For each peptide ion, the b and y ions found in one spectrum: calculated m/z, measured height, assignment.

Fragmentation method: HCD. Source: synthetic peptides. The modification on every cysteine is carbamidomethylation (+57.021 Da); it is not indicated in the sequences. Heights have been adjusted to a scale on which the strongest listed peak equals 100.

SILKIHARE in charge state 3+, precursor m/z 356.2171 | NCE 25
1. [148.06, 0.2] <y(1)>
2. [201.12, 7.2] <b(2)>
3. [256.63, 3.2] <y(4)^2+>
4. [304.16, 1.0] <y(2)>
5. [313.17, 5.6] <y(5)^2+>
6. [314.21, 0.2] <b(3)>
7. [346.73, 0.3] <b(6)^2+>
8. [375.20, 8.0] <y(3)>
9. [377.22, 17.7] <y(6)^2+>
10. [433.76, 100.0] <y(7)^2+>
11. [490.31, 6.5] <y(8)^2+>
12. [512.26, 21.8] <y(4)>
13. [625.34, 33.9] <y(5)>
14. [753.44, 3.4] <y(6)>
15. [866.52, 0.2] <y(7)>

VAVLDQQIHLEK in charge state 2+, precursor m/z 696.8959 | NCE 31
1. [147.11, 14.2] <y(1)>
2. [171.11, 100.0] <b(2)>
3. [270.18, 69.0] <b(3)>
4. [276.16, 13.1] <y(2)>
5. [383.27, 4.8] <b(4)>
6. [389.24, 20.5] <y(3)>
7. [448.25, 4.0] <y(7)^2+>
8. [498.29, 3.6] <b(5)>
9. [505.77, 13.7] <y(8)^2+>
10. [526.30, 53.4] <y(4)>
11. [562.31, 34.4] <y(9)^2+>
12. [611.84, 35.6] <y(10)^2+>
13. [626.35, 1.4] <b(6)>
14. [639.38, 20.3] <y(5)>
15. [647.36, 19.7] <y(11)^2+>
16. [754.41, 4.3] <b(7)>
17. [767.44, 15.2] <y(6)>
18. [867.49, 5.7] <b(8)>
19. [895.50, 29.1] <y(7)>
20. [1004.55, 8.6] <b(9)>
21. [1010.53, 100.0] <y(8)>
22. [1117.64, 4.1] <b(10)>
23. [1123.61, 85.5] <y(9)>
24. [1222.68, 26.7] <y(10)>
25. [1246.68, 5.1] <b(11)>
26. [1293.72, 6.8] <y(11)>

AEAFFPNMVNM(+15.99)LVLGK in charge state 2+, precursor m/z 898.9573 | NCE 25
1. [147.11, 3.2] <y(1)>
2. [201.09, 7.8] <b(2)>
3. [204.13, 9.0] <y(2)>
4. [272.12, 16.9] <b(3)>
5. [317.22, 12.1] <y(3)>
6. [419.19, 23.8] <b(4)>
7. [566.26, 20.4] <b(5)>
8. [616.33, 32.8] <y(11)^2+>
9. [676.41, 3.2] <y(6)>
10. [689.86, 23.7] <y(12)^2+>
11. [790.45, 5.8] <y(7)>
12. [1020.56, 3.2] <y(9)>
13. [1134.60, 2.8] <y(10)>
14. [1231.65, 100.0] <y(11)>
15. [1378.72, 17.1] <y(12)>
16. [1480.70, 2.7] <b(13)>

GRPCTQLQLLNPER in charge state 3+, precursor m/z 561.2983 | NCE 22
1. [214.13, 2.3] <b(2)>
2. [258.13, 3.4] <y(4)^2+>
3. [314.67, 2.0] <y(5)^2+>
4. [350.66, 17.2] <b(6)^2+>
5. [371.22, 5.8] <y(6)^2+>
6. [401.21, 37.9] <y(3)>
7. [407.21, 49.7] <b(7)^2+>
8. [435.25, 10.8] <y(7)^2+>
9. [471.23, 58.1] <b(8)^2+>
10. [491.79, 6.9] <y(8)^2+>
11. [515.26, 67.0] <y(4)>
12. [527.78, 100.0] <b(9)^2+>
13. [572.26, 3.2] <b(5)>
14. [584.32, 48.1] <b(10)^2+>
15. [628.34, 71.3] <y(5)>
16. [641.34, 17.8] <b(11)^2+>
17. [700.32, 27.4] <b(6)>
18. [734.88, 3.3] <y(12)^2+>
19. [741.43, 69.2] <y(6)>
20. [813.40, 17.1] <b(7)>
21. [869.48, 33.1] <y(7)>
22. [941.46, 21.7] <b(8)>
23. [982.57, 7.6] <y(8)>
24. [1054.55, 9.7] <b(9)>